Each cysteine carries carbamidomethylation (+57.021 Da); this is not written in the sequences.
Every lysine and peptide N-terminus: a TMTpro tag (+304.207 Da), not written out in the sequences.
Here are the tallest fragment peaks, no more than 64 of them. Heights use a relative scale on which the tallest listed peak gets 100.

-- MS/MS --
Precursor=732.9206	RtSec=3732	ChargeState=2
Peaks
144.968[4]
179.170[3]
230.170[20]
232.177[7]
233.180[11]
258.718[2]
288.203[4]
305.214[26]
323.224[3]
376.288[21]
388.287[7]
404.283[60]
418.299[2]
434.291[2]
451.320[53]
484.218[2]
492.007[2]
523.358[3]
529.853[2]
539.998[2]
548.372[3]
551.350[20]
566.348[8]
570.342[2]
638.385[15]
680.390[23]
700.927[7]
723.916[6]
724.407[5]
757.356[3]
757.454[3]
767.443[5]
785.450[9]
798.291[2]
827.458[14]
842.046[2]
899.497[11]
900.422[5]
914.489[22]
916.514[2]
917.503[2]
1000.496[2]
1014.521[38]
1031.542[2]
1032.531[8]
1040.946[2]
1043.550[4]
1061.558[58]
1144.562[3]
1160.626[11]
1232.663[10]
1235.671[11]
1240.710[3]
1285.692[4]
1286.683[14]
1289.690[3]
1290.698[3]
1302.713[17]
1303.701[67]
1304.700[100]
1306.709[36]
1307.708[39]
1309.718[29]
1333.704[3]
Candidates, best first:
1) VFSFNDK (99%)
Elemental formula: C56[13C]14H107N11[15N]4O18
Monoisotopic mass: 1463.8270 Da
Error: -0.2 ppm
Backbone bonds with an ion: 6 of 6
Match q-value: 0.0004
Protein match: Vesicle-fusing ATPase (Nsf, P46460)
Precursor neutral mass: 1463.827 Da
Peptide ends: one end was not made by the enzyme
Stretches of unproven order: none
Peak assignments:
y1 +K 451.32
y2 +D 566.35
y3 +N 680.39
y4 +F 827.46
y5 +S 914.49
y6 +F 1061.56
b1 +V 404.28
b2 +F 551.35
b3 +S 638.39
b4 +F 785.45
b5 +N 899.50
b6 +D 1014.52
y1-NH3 434.29
y6-H2O 1043.55
b4-H2O 767.44
a1 376.29
a2 523.36
a4 757.45
precursor-H2O++ 723.92
precursor-NH3++ 724.41
tag ion 305.21

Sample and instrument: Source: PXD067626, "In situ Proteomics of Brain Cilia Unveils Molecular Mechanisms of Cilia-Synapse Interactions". Sampled organism(s): Mus musculus. The digestion used trypsin. The method of fragmentation was HCD.